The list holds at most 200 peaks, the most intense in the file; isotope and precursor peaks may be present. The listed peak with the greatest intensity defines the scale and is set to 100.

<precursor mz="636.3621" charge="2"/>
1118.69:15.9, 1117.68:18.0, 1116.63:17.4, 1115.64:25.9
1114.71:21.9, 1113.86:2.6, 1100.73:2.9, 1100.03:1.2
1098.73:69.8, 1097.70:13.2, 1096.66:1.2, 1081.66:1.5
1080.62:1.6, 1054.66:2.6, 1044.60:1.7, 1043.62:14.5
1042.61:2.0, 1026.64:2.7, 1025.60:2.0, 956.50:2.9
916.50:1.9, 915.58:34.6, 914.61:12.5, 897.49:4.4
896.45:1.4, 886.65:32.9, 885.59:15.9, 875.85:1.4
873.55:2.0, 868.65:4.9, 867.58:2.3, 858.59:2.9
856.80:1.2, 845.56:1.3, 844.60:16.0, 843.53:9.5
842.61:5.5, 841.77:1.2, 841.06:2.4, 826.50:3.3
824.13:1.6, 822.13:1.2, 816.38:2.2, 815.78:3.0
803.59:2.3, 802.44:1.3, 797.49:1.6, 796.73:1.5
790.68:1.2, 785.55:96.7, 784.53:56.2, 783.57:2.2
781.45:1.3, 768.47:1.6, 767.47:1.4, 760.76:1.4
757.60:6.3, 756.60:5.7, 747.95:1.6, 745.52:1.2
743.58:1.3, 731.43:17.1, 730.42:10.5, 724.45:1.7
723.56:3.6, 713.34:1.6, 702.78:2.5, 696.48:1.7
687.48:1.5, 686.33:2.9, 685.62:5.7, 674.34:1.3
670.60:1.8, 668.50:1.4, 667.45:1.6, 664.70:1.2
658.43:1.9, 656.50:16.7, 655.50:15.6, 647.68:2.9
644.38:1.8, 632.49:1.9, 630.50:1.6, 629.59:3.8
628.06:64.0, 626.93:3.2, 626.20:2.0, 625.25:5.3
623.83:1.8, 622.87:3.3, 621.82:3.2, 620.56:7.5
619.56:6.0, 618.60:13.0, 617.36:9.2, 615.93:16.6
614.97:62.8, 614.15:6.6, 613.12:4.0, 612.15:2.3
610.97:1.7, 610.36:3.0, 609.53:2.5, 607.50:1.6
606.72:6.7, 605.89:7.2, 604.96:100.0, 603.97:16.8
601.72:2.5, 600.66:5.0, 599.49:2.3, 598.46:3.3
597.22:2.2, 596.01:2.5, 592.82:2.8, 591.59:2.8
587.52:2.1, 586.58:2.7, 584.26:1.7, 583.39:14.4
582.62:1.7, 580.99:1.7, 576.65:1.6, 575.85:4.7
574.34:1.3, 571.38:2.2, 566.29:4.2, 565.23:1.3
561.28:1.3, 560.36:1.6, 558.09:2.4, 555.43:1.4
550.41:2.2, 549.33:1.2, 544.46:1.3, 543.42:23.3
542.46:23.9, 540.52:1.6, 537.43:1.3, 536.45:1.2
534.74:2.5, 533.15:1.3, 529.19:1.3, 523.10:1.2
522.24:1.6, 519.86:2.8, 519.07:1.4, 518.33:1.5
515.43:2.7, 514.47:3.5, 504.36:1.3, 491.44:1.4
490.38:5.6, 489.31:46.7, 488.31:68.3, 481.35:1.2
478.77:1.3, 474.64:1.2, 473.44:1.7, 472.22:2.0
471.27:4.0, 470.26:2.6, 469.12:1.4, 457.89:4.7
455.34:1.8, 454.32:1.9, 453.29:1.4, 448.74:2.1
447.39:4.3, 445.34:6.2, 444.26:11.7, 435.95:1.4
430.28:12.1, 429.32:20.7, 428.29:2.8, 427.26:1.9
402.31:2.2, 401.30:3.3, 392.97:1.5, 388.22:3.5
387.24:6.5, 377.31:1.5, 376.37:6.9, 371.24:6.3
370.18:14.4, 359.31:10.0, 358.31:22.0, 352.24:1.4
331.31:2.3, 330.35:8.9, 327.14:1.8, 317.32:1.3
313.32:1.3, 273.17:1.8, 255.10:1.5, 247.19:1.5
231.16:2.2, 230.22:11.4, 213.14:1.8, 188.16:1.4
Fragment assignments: 387.24 (y3 +PDR), 488.31 (y4 +T), 617.36 (y5 +E), 730.42 (y6 +L), 843.53 (y7 +I), 914.61 (y8 +A), 358.31 (b1 +(tmt)-Q), 429.32 (b2 +A), 542.46 (b3 +I), 655.50 (b4 +L), 784.53 (b5 +E), 885.59 (b6 +T), 1097.70 (b8 +PD), 370.18 (y3-NH3), 470.26 (y4-H2O), 471.27 (y4-NH3), 826.50 (y7-NH3), 897.49 (y8-NH3), 867.58 (b6-H2O), 868.65 (b6-NH3), 330.35 (a1), 401.30 (a2), 514.47 (a3)
Match: (tmt)-QAILETPDR (high)
Mods: a TMT 6/10/11-plex tag on the N-terminus | Elemental formula: C52[13C]4H95N14[15N]O18 | Matched intensity: 22% | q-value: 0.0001 | Protein match: Forkhead box protein P4 (FOXP4, Q8IVH2) | Organism: Homo sapiens | Neutral mass: 1270.710 Da | Order not shown by the fragments: P7-D8

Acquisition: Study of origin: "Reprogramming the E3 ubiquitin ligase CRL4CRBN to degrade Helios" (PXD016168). Organism of origin: Homo sapiens. The sample: run type: fraction series; strain: Jurkat; material: cells; health: T-cell acute lymphoblastic leukemia cell line; time: 4 hours; tmt channels: vehicle (DMSO) x3, ALV1 1 µM, ALV2 1 µM; fraction: 17. Protein digestion was performed with trypsin. How were the spectra acquired? On Orbitrap Fusion Lumos, using CID. Expect fragment mass errors of up to 0.5 m/z.